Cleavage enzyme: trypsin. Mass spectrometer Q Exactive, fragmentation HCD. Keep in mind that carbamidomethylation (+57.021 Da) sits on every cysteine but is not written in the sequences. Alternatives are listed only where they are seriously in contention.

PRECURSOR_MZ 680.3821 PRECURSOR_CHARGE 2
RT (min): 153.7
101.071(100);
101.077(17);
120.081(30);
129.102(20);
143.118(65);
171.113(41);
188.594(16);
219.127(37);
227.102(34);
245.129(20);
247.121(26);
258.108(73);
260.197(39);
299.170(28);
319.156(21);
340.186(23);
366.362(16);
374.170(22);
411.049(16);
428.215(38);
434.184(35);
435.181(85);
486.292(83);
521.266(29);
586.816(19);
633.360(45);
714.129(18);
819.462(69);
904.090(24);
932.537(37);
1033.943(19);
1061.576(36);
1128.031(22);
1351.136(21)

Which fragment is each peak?
y2 at 260.20; y4 at 486.29; y5 at 633.36; y7 at 819.46; y8 at 932.54; y9 at 1061.58; b2 at 171.11; b3 at 299.17; b4 at 428.22; y1-H2O at 129.10; y10-NH3 2+ at 586.82; a2 at 143.12; PE internal at 227.10; FP internal at 245.13; QE internal at 258.11; PEI internal at 340.19; FPE internal at 374.17; imm(Q) at 101.07; imm(F) at 120.08

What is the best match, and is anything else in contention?
GLQEISVFPEIK
Confidence: high

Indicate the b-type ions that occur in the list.
b2, b3 and b4.